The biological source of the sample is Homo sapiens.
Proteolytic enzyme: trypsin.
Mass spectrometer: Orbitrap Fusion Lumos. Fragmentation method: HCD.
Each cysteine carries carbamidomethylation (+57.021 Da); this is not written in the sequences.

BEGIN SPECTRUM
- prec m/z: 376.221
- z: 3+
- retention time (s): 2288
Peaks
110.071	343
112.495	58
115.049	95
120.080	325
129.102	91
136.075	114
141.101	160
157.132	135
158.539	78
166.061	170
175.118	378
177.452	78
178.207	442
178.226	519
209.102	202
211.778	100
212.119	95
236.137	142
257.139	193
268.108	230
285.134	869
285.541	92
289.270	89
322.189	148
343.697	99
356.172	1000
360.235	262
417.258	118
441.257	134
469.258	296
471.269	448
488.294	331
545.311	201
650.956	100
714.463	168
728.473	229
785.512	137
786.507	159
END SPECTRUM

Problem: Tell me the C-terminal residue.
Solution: R, that is, arginine.

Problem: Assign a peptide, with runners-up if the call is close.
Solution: FHALIQK(gg)R [confident, 99%]

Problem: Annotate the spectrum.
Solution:
356.172: b(3)
285.134: b(2)
175.118: y(1)
110.071: immonium H
120.080: immonium F
469.258: b(4)
209.102: internal HA
545.311: y(3)
257.139: a(2)
322.189: internal HAL
417.258: y(2)

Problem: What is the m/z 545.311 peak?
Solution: You are looking at y(3) at m/z 545.311, which corresponds to the last 3 residues (QKR), charge 1+.